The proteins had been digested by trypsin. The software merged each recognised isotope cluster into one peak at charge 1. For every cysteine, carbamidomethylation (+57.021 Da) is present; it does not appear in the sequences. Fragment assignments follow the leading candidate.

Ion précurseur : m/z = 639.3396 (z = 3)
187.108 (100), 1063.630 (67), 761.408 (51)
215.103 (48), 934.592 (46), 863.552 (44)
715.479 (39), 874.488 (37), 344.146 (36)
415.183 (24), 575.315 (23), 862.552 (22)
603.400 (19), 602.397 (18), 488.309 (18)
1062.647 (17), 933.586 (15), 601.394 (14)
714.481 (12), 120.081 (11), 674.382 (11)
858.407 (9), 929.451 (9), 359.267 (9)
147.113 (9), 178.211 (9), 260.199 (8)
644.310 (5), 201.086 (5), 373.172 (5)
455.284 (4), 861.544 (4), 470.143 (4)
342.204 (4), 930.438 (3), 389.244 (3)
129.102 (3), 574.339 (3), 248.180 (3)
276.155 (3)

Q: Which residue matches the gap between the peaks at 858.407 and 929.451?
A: The gap amounts to 71.044; the matching residue is alanine (A) at residue mass 71.037.

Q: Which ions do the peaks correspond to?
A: y1-H2O = 129.102, y1 = 147.113, y2 = 276.155, y3 = 389.244, y5 = 575.315, b6 = 644.310, y6 = 674.382, y7 = 761.408, b8 = 858.407, y8 = 874.488, b9 = 929.451

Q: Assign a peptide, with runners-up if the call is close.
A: QMAEIAVDAILSVADLEK, confident

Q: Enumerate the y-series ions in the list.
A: y1, y2, y3, y5, y6, y7 and y8.